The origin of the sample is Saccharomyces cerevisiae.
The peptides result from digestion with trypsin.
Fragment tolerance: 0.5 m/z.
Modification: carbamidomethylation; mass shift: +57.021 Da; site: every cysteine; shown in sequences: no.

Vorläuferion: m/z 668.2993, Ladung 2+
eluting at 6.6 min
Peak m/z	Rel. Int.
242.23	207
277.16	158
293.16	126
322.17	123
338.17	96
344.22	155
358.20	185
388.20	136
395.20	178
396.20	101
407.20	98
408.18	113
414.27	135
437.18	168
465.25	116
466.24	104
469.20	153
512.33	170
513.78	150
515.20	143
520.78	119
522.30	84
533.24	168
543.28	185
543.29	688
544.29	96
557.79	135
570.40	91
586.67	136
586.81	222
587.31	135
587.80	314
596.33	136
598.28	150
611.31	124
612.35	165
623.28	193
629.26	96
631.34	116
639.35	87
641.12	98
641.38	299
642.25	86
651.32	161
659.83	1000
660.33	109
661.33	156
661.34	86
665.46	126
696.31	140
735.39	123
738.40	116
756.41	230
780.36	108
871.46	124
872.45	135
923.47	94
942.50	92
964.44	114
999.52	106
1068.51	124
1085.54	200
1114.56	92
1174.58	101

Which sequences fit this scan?
YSSGANDEVTHR
Estimated probability: 99%
Other possibilities: none close

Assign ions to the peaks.
b3 (338.17), b4 (395.20), b5 (466.24), y4 (512.33), y10++ (543.29), y11++ (586.81), y5 (641.38), y5 13C (642.25), y6-H2O (738.40), y6 (756.41), b9 or y8-H2O (923.47), y10-NH3 (1068.51), y10 (1085.54)

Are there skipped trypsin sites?
No, none.